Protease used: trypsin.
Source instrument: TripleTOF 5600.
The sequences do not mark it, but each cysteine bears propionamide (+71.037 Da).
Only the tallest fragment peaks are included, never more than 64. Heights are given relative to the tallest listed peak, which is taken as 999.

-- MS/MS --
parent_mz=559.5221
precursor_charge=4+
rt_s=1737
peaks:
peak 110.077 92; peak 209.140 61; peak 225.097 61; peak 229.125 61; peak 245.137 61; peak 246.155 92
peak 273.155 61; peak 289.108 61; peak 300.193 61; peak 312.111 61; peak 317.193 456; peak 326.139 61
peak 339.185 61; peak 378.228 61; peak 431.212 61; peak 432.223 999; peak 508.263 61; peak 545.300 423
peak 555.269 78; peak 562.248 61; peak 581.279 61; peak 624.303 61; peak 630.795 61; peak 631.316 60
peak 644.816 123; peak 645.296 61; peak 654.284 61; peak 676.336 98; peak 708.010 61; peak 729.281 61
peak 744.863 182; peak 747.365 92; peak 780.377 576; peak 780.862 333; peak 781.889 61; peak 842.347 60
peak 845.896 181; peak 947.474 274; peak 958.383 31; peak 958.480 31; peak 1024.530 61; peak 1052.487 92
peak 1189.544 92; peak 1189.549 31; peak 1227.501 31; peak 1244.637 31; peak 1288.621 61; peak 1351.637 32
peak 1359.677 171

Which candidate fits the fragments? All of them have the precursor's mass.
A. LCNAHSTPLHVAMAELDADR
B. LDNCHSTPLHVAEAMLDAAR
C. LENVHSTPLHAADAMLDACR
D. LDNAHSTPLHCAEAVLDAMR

B - LDNCHSTPLHVAEAMLDAAR. The number of matched b and y ions is 2 for A, 16 for B, 1 for C and 2 for D.

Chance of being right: 99%
Assigned peaks:
ion	m/z
y4	432.22
b14++	780.38
y3	317.19
y5	545.30
y9	947.47
b13++	744.86
b15++	845.90
b12	1359.68
b11++	644.82
y6	676.34
b9	1052.49
y2	246.16
b10	1189.54
parent-NH3++++	555.27
int. HS	225.10
y2-NH3	229.13
y5++	273.16
b3-NH3	326.14
y19+++	708.01
b11	1288.62
b7	842.35